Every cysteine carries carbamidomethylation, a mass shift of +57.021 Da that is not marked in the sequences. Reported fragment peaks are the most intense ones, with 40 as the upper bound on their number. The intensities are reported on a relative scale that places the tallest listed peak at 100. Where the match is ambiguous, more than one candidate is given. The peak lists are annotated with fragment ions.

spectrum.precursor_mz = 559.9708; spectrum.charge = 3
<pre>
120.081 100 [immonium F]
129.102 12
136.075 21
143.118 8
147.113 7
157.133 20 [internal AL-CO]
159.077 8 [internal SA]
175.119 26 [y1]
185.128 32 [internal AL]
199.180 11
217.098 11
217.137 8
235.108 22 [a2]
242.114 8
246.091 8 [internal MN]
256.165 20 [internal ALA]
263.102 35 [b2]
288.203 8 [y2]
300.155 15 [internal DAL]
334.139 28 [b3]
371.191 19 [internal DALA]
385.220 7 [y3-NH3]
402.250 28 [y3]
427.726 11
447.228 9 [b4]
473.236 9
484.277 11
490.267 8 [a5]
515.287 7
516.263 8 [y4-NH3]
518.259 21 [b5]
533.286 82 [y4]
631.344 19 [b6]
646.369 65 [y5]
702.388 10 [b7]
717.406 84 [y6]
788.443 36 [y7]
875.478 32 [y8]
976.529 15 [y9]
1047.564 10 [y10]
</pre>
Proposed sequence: FDALALATSAALMNIR (very strong)
Modified residues: none; Elemental formula: C74H124N20O22S; Theoretical neutral mass: 1676.8920 Da; Precursor error: -0.8 ppm; Matched intensity: 86%; Protein match: Bifunctional UDP-N-acetylglucosamine 2-epimerase/N-acetylmannosamine kinase (Gne, Q91WG8)

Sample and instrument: Sample organism: Mus musculus. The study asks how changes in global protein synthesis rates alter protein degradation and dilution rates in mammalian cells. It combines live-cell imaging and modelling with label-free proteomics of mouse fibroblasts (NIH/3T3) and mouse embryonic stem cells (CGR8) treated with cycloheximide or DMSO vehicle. The digesting enzyme was trypsin. MS2 spectra: HCD, acquired on Orbitrap Exploris 480.